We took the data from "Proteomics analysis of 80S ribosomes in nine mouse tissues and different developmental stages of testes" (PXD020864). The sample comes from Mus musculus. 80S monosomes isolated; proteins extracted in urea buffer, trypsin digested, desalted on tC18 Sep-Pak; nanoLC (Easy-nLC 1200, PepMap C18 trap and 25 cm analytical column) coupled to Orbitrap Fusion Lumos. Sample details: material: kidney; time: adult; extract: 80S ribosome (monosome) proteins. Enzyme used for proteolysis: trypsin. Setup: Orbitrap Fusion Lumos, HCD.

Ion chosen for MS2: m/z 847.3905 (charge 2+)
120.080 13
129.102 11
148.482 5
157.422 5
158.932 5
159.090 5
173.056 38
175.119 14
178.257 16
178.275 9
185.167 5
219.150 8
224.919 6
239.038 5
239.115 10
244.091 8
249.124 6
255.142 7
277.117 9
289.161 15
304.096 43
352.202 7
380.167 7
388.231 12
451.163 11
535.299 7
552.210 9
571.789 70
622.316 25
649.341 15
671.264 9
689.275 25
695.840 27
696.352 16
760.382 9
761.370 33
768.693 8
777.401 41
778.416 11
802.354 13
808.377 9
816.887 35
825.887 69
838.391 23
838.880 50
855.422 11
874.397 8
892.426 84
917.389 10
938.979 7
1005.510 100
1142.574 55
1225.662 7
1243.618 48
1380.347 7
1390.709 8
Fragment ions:
mz,ion
175.119,y1 +R
289.161,y2 +N
388.231,y3 +V
535.299,y4 +F
649.341,y5 +N
777.401,y6 +Q
892.426,y7 +D
1005.510,y8 +L
1142.574,y9 +H
571.789,y9^2+
1243.618,y10 +T
622.316,y10^2+
1390.709,y11 +F
695.840,y11^2+
761.370,y12^2+ +M
173.056,b1 +(+43.01)-E
304.096,b2 +M
451.163,b3 +F
552.210,b4 +T
689.275,b5 +H
802.354,b6 +L
917.389,b7 +D
760.382,y6-NH3
671.264,b5-H2O
838.391,precursor-H2O^2+
838.880,precursor-NH3^2+
239.115,internal TH
244.091,internal DQ
249.124,internal FT
120.080,imm(F)
Potential peptides:
- (+43.01)-EMFTHLDQNFVNR | probable
Modifications: carbamylation on the N-terminus; Calculated monoisotopic mass: 1692.7678 Da; Explained intensity: 74%; Bonds covered: 12 of 12; From protein: Cytochrome P450 2J5 (Cyp2j5, O54749); Protein's organism: Mus musculus; Measured neutral mass: 1692.766 Da